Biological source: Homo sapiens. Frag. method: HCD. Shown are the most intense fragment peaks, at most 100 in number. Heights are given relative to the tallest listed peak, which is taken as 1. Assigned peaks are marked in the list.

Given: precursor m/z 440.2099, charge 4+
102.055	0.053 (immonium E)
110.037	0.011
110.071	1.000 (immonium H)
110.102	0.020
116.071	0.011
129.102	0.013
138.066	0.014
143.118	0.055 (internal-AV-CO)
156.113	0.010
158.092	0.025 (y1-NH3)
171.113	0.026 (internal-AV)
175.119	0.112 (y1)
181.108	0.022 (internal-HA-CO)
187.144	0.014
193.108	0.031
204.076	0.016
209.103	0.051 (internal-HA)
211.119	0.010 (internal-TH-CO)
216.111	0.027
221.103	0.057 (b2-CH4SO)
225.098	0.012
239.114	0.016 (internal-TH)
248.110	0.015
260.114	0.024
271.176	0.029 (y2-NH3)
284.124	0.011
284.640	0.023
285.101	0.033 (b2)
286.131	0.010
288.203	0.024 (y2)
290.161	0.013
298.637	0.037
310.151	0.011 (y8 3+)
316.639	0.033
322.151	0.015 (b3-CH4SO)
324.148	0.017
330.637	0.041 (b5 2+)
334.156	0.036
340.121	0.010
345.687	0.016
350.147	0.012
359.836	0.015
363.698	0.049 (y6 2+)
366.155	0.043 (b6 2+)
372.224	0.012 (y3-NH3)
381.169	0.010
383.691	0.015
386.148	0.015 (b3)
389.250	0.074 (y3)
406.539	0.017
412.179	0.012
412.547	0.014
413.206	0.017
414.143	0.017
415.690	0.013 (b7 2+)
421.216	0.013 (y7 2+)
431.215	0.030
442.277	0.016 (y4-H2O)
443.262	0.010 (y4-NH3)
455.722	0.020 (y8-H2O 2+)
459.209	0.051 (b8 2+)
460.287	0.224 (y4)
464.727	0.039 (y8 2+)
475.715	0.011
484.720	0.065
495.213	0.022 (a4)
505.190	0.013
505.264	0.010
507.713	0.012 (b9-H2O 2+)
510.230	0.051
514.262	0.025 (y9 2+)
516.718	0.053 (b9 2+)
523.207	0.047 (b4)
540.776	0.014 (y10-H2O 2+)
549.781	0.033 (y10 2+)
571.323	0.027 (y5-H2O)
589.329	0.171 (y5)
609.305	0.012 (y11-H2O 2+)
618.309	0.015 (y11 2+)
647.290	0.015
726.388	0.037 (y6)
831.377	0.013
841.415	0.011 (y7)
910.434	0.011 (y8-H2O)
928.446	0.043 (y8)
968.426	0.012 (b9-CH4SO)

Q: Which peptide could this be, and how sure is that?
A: HM(+15.99)THHAVSDHEATLR
Confidence in the match: secure, 99%

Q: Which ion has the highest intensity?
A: The identity of the m/z 110.071 peak is immonium H: the immonium ion of histidine.

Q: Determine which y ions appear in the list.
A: y1, y2, y3, y4, y5, y6, y7, y8, y9, y10 and y11.